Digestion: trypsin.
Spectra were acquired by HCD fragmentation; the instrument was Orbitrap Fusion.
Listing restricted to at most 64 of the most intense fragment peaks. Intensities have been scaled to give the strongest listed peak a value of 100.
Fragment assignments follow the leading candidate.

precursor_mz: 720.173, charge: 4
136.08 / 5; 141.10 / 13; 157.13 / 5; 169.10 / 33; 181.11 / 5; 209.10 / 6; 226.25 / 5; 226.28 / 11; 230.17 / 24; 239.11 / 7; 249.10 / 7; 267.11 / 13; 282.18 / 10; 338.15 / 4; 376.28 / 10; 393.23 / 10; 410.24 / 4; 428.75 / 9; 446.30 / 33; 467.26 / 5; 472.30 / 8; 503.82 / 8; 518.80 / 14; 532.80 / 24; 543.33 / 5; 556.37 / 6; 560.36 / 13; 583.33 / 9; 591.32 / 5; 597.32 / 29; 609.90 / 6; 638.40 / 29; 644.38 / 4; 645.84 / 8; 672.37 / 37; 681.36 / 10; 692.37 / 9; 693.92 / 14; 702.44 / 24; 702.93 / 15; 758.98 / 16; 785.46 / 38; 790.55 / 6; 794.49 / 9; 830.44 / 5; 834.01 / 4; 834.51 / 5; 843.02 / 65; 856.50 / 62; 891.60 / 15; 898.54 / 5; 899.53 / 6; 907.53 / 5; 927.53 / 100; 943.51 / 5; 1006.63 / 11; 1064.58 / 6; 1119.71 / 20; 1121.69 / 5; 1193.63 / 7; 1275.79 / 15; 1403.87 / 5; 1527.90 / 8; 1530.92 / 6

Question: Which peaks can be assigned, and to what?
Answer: 376.28 [y1] | 790.55 [y3] | 891.60 [y4] | 446.30 [y4^2] | 1006.63 [y5] | 503.82 [y5^2] | 1119.71 [y6] | 560.36 [y6^2] | 609.90 [y7^2] | 1275.79 [y8] | 638.40 [y8^2] | 1403.87 [y9] | 758.98 [y10^2] | 794.49 [y11^2] | 843.02 [y12^2] | 472.30 [b2] | 543.33 [b3] | 672.37 [b4] | 785.46 [b5] | 856.50 [b6] | 927.53 [b7] | 1064.58 [b8] | 532.80 [b8^2] | 1193.63 [b9] | 597.32 [b9^2] | 645.84 [b10^2] | 681.36 [b11^2] | 830.44 [b14^2] | 693.92 [y9-NH3^2] | 834.01 [y12-H2O^2] | 834.51 [y12-NH3^2] | 898.54 [y13-H2O^2] | 644.38 [a4] | 141.10 [internal PA-CO] | 169.10 [internal PA] | 181.11 [internal AH-CO] | 209.10 [internal AH] | 239.11 [internal HE-CO] | 249.10 [internal HE-H2O] | 267.11 [internal HE] | 282.18 [internal PAI] | 338.15 [internal AHE] | 410.24 [internal PAIQ] | 230.17 [cleaved tag]

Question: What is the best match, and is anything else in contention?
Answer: [+229.1629]-LEAELAAHEPAIQGVLDTGK[+229.1629]K[+229.1629]
Est. probability: 99%
Other contenders: -

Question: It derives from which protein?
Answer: Spectrin alpha chain, non-erythrocytic 1 (SPTAN1, Q13813), residues 1809 to 1829.

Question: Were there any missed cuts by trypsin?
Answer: Yes, 1: after K20.